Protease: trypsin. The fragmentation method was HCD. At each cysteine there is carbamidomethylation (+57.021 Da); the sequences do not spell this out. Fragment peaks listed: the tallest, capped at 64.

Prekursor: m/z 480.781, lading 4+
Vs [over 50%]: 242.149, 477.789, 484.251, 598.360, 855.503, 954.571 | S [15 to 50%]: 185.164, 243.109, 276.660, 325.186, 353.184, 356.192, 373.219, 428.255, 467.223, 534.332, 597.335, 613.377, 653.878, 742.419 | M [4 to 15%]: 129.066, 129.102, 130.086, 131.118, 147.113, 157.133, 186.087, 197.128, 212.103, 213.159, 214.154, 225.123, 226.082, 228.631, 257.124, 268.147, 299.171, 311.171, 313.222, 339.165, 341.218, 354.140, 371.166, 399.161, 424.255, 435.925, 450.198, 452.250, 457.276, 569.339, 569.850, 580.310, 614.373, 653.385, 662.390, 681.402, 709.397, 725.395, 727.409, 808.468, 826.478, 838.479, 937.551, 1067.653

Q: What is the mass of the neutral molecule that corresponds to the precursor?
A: 1919.095 Da, the result of (m/z minus 1.00728) times 4.

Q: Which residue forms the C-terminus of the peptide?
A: The residue is lysine (K).

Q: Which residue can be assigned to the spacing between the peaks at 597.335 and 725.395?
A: That is a gap of 128.060, so it matches glutamine (Q) (residue mass 128.059).

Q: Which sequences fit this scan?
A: {"LQNQLQGAIVIERPNVK": "very strong"}

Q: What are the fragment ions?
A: 129.066 -> internal-GA, 129.102 -> y1-H2O, 130.086 -> y1-NH3, 147.113 -> y1, 185.164 -> internal-IV-CO, 186.087 -> internal-QG, 212.103 -> internal-PN, 213.159 -> internal-IV, 214.154 -> a2, 225.123 -> b2-NH3, 242.149 -> b2, 243.109 -> internal-QN, 257.124 -> internal-QGA, 299.171 -> internal-LQG, 311.171 -> internal-PNV, 339.165 -> b3-NH3, 341.218 -> internal-GAIV, 356.192 -> b3, 371.166 -> internal-QNQ, 428.255 -> y7++, 457.276 -> y4, 467.223 -> b4-NH3, 477.789 -> y8++, 484.251 -> b4, 534.332 -> y9++, 569.339 -> a5, 569.850 -> y10++, 580.310 -> b5-NH3, 597.335 -> b5, 598.360 -> y11++, 613.377 -> y5, 653.385 -> y12-H2O++, 653.878 -> y12-NH3++, 662.390 -> y12++, 725.395 -> b6, 742.419 -> y6, 838.479 -> y7-NH3, 855.503 -> y7, 937.551 -> y8-NH3, 954.571 -> y8, 1067.653 -> y9

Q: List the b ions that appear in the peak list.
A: b2, b3, b4, b5 and b6.

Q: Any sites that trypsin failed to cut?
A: Missed sites: 0.